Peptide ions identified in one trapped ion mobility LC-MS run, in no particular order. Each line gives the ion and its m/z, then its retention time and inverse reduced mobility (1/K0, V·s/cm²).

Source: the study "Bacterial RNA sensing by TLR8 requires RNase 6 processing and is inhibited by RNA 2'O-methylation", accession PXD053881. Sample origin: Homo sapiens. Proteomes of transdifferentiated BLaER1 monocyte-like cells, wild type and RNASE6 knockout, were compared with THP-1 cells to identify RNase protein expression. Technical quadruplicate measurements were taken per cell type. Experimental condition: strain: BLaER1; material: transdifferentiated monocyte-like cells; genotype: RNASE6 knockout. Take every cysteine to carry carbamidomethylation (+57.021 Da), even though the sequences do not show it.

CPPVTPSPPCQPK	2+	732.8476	24.0	0.996
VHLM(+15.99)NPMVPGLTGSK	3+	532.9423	47.9	0.765
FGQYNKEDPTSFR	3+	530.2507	29.9	0.808
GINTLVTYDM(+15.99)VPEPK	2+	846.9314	61.9	1.040
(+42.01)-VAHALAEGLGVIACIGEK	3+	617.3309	88.0	0.897
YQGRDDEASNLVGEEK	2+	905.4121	20.0	1.069
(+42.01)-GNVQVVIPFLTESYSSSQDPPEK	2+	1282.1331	87.9	1.318
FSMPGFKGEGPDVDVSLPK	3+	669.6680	73.2	0.907
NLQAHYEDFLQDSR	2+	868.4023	52.2	1.098
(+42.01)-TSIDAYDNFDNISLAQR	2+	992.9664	76.9	1.133
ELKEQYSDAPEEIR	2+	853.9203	28.7	1.057
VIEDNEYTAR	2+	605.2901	15.6	0.928
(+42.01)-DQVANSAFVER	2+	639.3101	39.2	0.921
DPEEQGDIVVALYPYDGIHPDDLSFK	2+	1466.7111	86.2	1.413
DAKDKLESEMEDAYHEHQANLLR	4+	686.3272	64.1	0.907
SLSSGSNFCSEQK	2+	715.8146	15.2	0.966